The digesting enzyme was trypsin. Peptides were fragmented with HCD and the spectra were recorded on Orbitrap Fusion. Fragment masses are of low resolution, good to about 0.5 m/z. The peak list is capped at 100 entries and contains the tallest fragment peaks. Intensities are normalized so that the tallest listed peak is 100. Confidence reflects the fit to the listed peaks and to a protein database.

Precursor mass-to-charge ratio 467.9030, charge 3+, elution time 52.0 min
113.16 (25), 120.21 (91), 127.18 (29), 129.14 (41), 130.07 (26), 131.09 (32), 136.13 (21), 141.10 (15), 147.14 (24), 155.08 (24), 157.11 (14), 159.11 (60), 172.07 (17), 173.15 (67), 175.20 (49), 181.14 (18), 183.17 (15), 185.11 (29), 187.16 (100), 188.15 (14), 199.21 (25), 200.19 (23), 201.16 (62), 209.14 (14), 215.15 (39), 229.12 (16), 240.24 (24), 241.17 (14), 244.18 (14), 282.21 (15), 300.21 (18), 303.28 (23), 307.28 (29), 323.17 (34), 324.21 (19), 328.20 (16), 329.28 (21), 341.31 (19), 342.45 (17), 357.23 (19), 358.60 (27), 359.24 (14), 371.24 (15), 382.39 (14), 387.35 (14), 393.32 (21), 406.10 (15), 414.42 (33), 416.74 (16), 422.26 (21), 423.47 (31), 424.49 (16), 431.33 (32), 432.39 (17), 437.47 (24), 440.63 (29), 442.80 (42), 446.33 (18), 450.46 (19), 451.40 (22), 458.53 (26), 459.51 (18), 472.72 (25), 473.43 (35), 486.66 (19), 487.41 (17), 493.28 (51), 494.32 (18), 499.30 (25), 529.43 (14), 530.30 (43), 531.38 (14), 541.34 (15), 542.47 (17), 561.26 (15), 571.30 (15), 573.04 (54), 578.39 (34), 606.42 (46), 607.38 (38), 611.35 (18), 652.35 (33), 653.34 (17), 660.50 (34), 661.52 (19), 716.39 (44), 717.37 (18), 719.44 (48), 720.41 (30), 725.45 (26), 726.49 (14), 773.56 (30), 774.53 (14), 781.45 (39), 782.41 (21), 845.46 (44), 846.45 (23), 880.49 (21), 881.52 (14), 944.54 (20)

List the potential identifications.
  GTVSLVEWHM[Oxidation]AR: 99%

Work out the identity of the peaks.
- a2, 131.09
- b2-H2O, 141.10
- y1-H2O, 157.11
- y1, 175.20
- y3, 393.32
- y6^2, 423.47
- y7^2, 472.72
- y8^2, 529.43
- y4, 530.30
- y4 iso1, 531.38
- y9^2, 573.04
- y5, 716.39
- y5 iso1, 717.37
- y6, 845.46
- y6 iso1, 846.45
- y7, 944.54